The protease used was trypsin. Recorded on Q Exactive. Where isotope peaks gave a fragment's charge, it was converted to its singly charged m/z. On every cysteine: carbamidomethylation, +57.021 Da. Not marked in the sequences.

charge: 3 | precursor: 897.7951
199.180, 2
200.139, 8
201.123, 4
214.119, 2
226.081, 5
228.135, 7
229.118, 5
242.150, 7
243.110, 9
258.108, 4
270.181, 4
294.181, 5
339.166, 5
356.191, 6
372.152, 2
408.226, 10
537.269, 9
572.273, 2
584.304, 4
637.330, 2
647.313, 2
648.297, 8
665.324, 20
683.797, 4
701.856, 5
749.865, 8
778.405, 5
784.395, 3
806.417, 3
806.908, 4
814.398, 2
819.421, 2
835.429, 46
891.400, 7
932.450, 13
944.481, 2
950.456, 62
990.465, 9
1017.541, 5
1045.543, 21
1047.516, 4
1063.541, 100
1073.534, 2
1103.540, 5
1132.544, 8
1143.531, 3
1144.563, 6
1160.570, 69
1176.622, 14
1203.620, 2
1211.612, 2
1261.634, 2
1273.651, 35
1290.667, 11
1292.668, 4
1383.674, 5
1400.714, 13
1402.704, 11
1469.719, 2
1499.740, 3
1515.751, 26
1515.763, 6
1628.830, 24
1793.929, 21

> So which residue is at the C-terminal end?
That is lysine (K).

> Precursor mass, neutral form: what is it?
M = (m/z − 1.00728) × 3 = 2690.363 Da.

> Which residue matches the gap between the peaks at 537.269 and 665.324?
The residue matching the gap of 128.055 is glutamine (Q), residue mass 128.059.

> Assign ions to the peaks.
- 200.14: int NL-CO
- 201.12: int LD-CO
- 214.12: int VN
- 228.14: int NL
- 229.12: int LD
- 242.15: int LQ
- 243.11: int QN
- 258.11: int QE
- 270.18: b_3
- 294.18: y_2
- 356.19: int LQN
- 372.15: int QEN
- 408.23: y_3
- 537.27: y_4
- 572.27: b_10-NH3(2+)
- 637.33: b_11(2+)
- 647.31: y_5-H2O
- 648.30: y_5-NH3
- 665.32: y_5
- 749.87: b_13-NH3(2+)
- 778.41: y_6
- 835.43: y_7
- 932.45: b_8
- 950.46: y_8
- 1017.54: a_9
- 1045.54: b_9
- 1063.54: y_9
- 1143.53: b_10-NH3
- 1160.57: b_10
- 1176.62: y_10
- 1211.61: y_20(2+)
- 1273.65: b_11
- 1290.67: y_11
- 1400.71: y_12-H2O
- 1515.75: b_13
- 1628.83: b_14

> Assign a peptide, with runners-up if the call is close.
GIVNYRDNLDLQNIIDGIQENFK
Probability correct: 0.99

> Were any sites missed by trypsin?
No cut occurred after R6, so the count is 1.

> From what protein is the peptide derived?
Tetraspanin (NEMVEDRAFT_v1g106390, A7S6C1), residues 127 to 149.